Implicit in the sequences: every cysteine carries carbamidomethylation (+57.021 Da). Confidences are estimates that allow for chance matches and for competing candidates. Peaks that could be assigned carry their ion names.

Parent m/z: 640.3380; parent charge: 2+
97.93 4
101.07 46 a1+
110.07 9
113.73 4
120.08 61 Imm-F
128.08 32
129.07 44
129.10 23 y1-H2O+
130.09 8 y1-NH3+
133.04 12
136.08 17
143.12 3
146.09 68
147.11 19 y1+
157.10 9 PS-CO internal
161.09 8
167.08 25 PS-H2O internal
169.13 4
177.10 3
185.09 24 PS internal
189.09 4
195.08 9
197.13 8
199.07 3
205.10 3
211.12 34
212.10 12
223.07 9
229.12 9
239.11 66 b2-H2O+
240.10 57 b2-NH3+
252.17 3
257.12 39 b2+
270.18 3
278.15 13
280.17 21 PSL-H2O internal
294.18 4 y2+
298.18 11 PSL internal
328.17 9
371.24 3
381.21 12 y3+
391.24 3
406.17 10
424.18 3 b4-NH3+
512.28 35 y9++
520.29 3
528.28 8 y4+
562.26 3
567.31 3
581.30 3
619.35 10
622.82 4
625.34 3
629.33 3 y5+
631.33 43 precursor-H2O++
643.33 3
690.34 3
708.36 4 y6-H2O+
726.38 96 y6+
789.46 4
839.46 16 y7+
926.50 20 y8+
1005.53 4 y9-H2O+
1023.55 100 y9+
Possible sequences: {"QQPSLPTFSFK": "confident"}
Modifications: none; Molecular formula: C60H90N14O17; Calculated monoisotopic mass: 1278.6608 Da; Error: +0.5 ppm; Backbone bonds with an ion: 9 of 10; Source protein: UspA domain-containing protein (NEMVEDRAFT_v1g242155, A7S1B4); Position in protein: 40-50; Protein's organism: Nematostella vectensis; Measured neutral mass: 1278.661 Da; Stretches of unproven order: none

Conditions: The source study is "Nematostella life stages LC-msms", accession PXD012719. Taxonomy: Nematostella vectensis. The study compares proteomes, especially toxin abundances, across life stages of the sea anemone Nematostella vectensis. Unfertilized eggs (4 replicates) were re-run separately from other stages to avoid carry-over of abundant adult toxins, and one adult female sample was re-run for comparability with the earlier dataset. The sample was digested using trypsin. MS/MS on Q Exactive, fragmentation by HCD.